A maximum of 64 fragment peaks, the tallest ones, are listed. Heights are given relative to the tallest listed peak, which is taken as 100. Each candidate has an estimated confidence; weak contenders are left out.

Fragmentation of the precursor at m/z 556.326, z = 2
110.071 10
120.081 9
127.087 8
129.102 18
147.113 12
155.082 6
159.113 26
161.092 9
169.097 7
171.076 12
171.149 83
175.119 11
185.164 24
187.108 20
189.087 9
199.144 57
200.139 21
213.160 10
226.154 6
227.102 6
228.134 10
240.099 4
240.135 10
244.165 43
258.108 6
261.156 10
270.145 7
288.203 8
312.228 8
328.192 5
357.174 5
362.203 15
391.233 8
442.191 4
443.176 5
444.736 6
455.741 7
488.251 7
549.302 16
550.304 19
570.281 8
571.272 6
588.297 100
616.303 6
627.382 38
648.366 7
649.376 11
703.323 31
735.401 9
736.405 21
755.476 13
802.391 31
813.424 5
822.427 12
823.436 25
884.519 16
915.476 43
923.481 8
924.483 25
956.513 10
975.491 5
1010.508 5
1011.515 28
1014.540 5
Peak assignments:
m/z 175.119: y1
m/z 288.203: y2
m/z 627.382: y5
m/z 755.476: y6
m/z 884.519: y7
m/z 228.134: b2
m/z 357.174: b3
m/z 200.139: a2
Top hit: NLEKPIELR
Confidence in the match: 0.90
Modified residues: none; Formula: C49H86N14O15; Share of listed intensity explained: 12%; Observed mass: 1110.637 Da
Another precursor seems to contribute: VVIVDPETNK (2+), giving y1 147.113, b2 199.144, y2 261.156, b3 312.228, y3 362.203, y5 588.297, y6 703.323, y7 802.391, y8 915.476, y9 1014.540

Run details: Organism: Bos taurus. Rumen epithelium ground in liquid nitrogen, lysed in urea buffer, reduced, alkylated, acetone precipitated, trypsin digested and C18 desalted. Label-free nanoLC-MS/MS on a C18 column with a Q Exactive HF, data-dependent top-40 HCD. Protease for the digest: trypsin. Spectra were acquired by HCD fragmentation; the instrument was Q Exactive HF.